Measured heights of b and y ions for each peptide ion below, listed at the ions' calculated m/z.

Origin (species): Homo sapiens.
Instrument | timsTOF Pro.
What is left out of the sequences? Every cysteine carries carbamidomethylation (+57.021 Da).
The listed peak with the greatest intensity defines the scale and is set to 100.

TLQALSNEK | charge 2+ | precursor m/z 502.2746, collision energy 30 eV
276.155 | 10 "y2"
343.198 | 52 "b3"
390.198 | 37 "y3"
414.235 | 18 "b4"
477.230 | 100 "y4"
590.314 | 55 "y5"
661.352 | 64 "y6"
789.410 | 45 "y7"
902.494 | 60 "y8"

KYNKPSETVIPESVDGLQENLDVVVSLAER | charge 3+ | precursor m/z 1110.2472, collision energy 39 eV
488.283 | 28 "y4"
534.303 | 44 "b4"
575.315 | 53 "y5"
580.819 | 23 "b10^2"
631.356 | 59 "b5"
674.383 | 12 "y6"
693.867 | 59 "b12^2"
736.391 | 83 "y13^2"
737.383 | 50 "b13^2"
773.452 | 36 "y7"
786.917 | 69 "b14^2"
847.431 | 28 "b7"
872.520 | 100 "y8"
872.941 | 61 "b16^2"
929.483 | 44 "b17^2"
987.547 | 65 "y9"
993.513 | 70 "b18^2"
1036.529 | 71 "y19^2"
1047.547 | 23 "b9"
1058.034 | 37 "b19^2"
1085.055 | 90 "y20^2"
1115.055 | 20 "b20^2"
1141.597 | 44 "y21^2"
1160.631 | 46 "b10"
1171.597 | 64 "b21^2"
1229.111 | 11 "b22^2"
1328.179 | 26 "b24^2"
1343.717 | 61 "y12"
1377.714 | 62 "b25^2"
1471.775 | 56 "y13"

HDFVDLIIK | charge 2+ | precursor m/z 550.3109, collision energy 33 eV
253.093 | 38 "b2"
260.197 | 42 "y2"
373.281 | 27 "y3"
400.162 | 20 "b3"
486.365 | 14 "y4"
499.230 | 25 "b4"
601.392 | 18 "y5"
614.257 | 100 "b5"
700.460 | 14 "y6"
727.341 | 39 "b6"
840.425 | 28 "b7"
847.529 | 15 "y7"
962.556 | 15 "y8"

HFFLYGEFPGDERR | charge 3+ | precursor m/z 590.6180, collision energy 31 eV
230.635 | 54 "y3^2"
285.135 | 63 "b2"
331.220 | 33 "y2"
365.186 | 39 "y6^2"
383.190 | 35 "b6^2"
432.203 | 11 "b3"
438.720 | 41 "y7^2"
460.263 | 32 "y3"
531.752 | 64 "y9^2"
545.287 | 18 "b4"
575.290 | 20 "y4"
613.283 | 64 "y10^2"
632.311 | 32 "y5"
669.826 | 57 "y11^2"
708.350 | 14 "b5"
729.364 | 39 "y6"
743.360 | 100 "y12^2"
765.372 | 29 "b6"
816.894 | 73 "y13^2"
876.432 | 13 "y7"
894.414 | 47 "b7"
1062.496 | 5 "y9"
1225.560 | 23 "y10"
1338.644 | 15 "y11"

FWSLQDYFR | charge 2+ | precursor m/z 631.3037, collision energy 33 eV
322.187 | 19 "y2"
334.155 | 42 "b2"
421.187 | 22 "b3"
485.251 | 36 "y3"
600.278 | 48 "y4"
728.336 | 88 "y5"
777.357 | 7 "b6"
841.420 | 56 "y6"
928.452 | 100 "y7"
1114.532 | 26 "y8"

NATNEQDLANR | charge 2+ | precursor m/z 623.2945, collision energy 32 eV
360.199 | 99 "y3"
473.283 | 38 "y4"
530.221 | 37 "b5"
588.310 | 47 "y5"
716.369 | 85 "y6"
773.306 | 60 "b7"
845.411 | 100 "y7"
959.454 | 87 "y8"
1060.502 | 43 "y9"

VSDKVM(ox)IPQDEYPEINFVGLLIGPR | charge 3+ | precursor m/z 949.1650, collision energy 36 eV
272.172 | 22 "y2"
329.193 | 49 "y3"
363.237 | 21 "y7^2"
395.212 | 16 "b7^2"
430.230 | 16 "b4"
442.277 | 29 "y4"
486.305 | 15 "y9^2"
507.768 | 13 "b9^2"
529.298 | 11 "b5"
543.327 | 14 "y10^2"
555.361 | 44 "y5"
565.282 | 24 "b10^2"
599.869 | 16 "y11^2"
629.803 | 46 "b11^2"
668.445 | 36 "y6"
676.333 | 54 "b6"
711.334 | 38 "b12^2"
712.917 | 79 "y13^2"
725.467 | 86 "y7"
759.861 | 37 "b13^2"
789.417 | 100 "b7"
794.448 | 36 "y14^2"
824.382 | 20 "b14^2"
824.535 | 73 "y8"
858.970 | 7 "y15^2"
880.924 | 45 "b15^2"
886.470 | 15 "b8"
916.483 | 13 "y16^2"
937.946 | 21 "b16^2"
971.604 | 14 "y9"
1011.480 | 32 "b17^2"
1014.529 | 9 "b9"
1029.039 | 36 "y18^2"
1061.014 | 16 "b18^2"
1085.581 | 7 "y19^2"
1085.647 | 26 "y10"
1089.525 | 14 "b19^2"
1129.556 | 16 "b10"
1146.067 | 18 "b20^2"
1198.731 | 12 "y11"
1202.609 | 14 "b21^2"
1208.633 | 16 "y21^2"
1258.598 | 20 "b11"
1259.151 | 22 "b22^2"
1327.773 | 11 "y12"
1421.662 | 13 "b12"
1424.826 | 30 "y13"

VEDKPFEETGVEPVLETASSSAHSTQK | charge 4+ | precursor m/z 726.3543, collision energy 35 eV
463.251 | 57 "y4"
466.725 | 100 "y9^2"
472.240 | 76 "b4"
502.244 | 60 "y10^2"
552.768 | 70 "y11^2"
566.761 | 90 "b10^2"
569.293 | 39 "b5"
600.310 | 85 "y5"
617.289 | 75 "y12^2"
671.347 | 33 "y6"
673.831 | 82 "y13^2"
716.361 | 67 "b6"
723.365 | 65 "y14^2"
729.343 | 46 "b13^2"
758.379 | 64 "y7"
771.892 | 67 "y15^2"
836.413 | 73 "y16^2"
845.404 | 71 "b7"
845.411 | 11 "y8"
914.458 | 56 "y18^2"
932.443 | 69 "y9"
974.447 | 46 "b8"
1003.480 | 78 "y10"
1029.499 | 78 "b19^2"
1075.494 | 64 "b9"
1104.528 | 28 "y11"
1132.516 | 13 "b10"
1167.558 | 27 "y22^2"
1231.584 | 12 "b11"
1233.571 | 35 "y12"
1346.655 | 30 "y13"
1542.776 | 12 "y15"

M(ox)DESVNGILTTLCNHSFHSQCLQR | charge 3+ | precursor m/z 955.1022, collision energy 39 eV
263.070 | 64 "b2"
392.112 | 99 "b3"
416.262 | 44 "y3"
464.725 | 25 "y7^2"
479.144 | 34 "b4"
576.292 | 21 "y4"
578.213 | 85 "b5"
581.775 | 32 "y9^2"
650.304 | 22 "y10^2"
692.256 | 41 "b6"
707.326 | 56 "y11^2"
749.277 | 9 "b7"
787.341 | 53 "y12^2"
843.883 | 65 "y13^2"
862.361 | 100 "b8"
894.407 | 68 "y14^2"
894.898 | 91 "b16^2"
928.442 | 9 "y7"
944.931 | 51 "y15^2"
975.445 | 22 "b9"
1001.473 | 60 "y16^2"
1076.493 | 70 "b10"
1080.478 | 24 "b19^2"
1086.526 | 45 "y18^2"
1143.547 | 72 "y19^2"
1144.507 | 43 "b20^2"
1162.542 | 9 "y9"
1193.081 | 59 "y20^2"
1236.597 | 37 "y21^2"
1299.601 | 9 "y10"
1301.119 | 34 "y22^2"

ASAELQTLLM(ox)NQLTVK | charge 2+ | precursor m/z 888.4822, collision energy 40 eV
230.114 | 76 "b3"
347.229 | 62 "y3"
359.156 | 65 "b4"
460.313 | 73 "y4"
472.240 | 71 "b5"
588.372 | 77 "y5"
600.299 | 63 "b6"
701.346 | 66 "b7"
702.414 | 49 "y6"
814.430 | 39 "b8"
849.450 | 58 "y7"
927.515 | 30 "b9"
962.534 | 100 "y8"
1075.618 | 29 "y9"
1176.666 | 68 "y10"
1417.808 | 13 "y12"

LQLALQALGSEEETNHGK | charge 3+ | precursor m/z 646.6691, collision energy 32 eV
242.150 | 67 "b2"
278.646 | 84 "y5^2"
341.193 | 45 "y3"
355.234 | 26 "b3"
426.271 | 100 "b4"
455.236 | 91 "y4"
539.355 | 52 "b5"
544.236 | 41 "y10^2"
556.284 | 16 "y5"
600.778 | 83 "y11^2"
636.297 | 56 "y12^2"
667.414 | 34 "b6"
685.326 | 29 "y6"
700.326 | 63 "y13^2"
738.451 | 80 "b7"
756.868 | 58 "y14^2"
792.387 | 82 "y15^2"
814.369 | 35 "y7"
848.929 | 25 "y16^2"
851.535 | 24 "b8"
943.412 | 65 "y8"
1030.444 | 67 "y9"
1087.465 | 82 "y10"
1200.549 | 39 "y11"
1271.586 | 12 "y12"

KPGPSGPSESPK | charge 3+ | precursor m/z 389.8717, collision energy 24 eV
244.166 | 100 "y2"
311.171 | 33 "b7^2"
331.198 | 52 "y3"
460.240 | 56 "y4"
524.283 | 57 "b6"
547.272 | 63 "y5"
644.325 | 47 "y6"
701.346 | 24 "y7"

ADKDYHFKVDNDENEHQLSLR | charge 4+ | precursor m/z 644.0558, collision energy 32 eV
288.203 | 20 "y2"
315.166 | 11 "b3"
365.661 | 57 "b6^2"
375.235 | 56 "y3"
377.222 | 47 "y6^2"
430.193 | 36 "b4"
439.196 | 10 "b7^2"
441.743 | 10 "y7^2"
488.319 | 90 "y4"
498.765 | 18 "y8^2"
503.243 | 18 "b8^2"
552.777 | 32 "b9^2"
563.286 | 30 "y9^2"
593.257 | 13 "b5"
610.291 | 29 "b10^2"
616.378 | 100 "y5"
620.799 | 31 "y10^2"
667.312 | 15 "b11^2"
677.821 | 37 "y11^2"
724.826 | 12 "b12^2"
730.315 | 59 "b6"
735.334 | 75 "y12^2"
753.437 | 67 "y6"
784.869 | 54 "y13^2"
789.347 | 6 "b13^2"
846.368 | 18 "b14^2"
848.916 | 19 "y14^2"
877.384 | 15 "b7"
882.479 | 24 "y7"
910.890 | 9 "b15^2"
922.450 | 31 "y15^2"
979.419 | 13 "b16^2"
990.980 | 10 "y16^2"
996.522 | 19 "y8"
1005.479 | 9 "b8"
1043.448 | 11 "b17^2"
1072.511 | 7 "y17^2"
1099.990 | 6 "b18^2"
1104.547 | 2 "b9"
1125.565 | 7 "y9"
1130.025 | 7 "y18^2"
1219.574 | 4 "b10"
1240.592 | 11 "y10"
1354.635 | 7 "y11"
1469.661 | 5 "y12"
1568.730 | 13 "y13"

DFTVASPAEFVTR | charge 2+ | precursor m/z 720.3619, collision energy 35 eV
263.103 | 15 "b2"
276.167 | 37 "y2"
364.150 | 54 "b3"
375.235 | 25 "y3"
463.219 | 28 "b4"
522.303 | 5 "y4"
534.256 | 17 "b5"
621.288 | 5 "b6"
651.346 | 26 "y5"
819.436 | 61 "y7"
906.468 | 86 "y8"
977.505 | 100 "y9"
1076.573 | 13 "y10"
1177.621 | 15 "y11"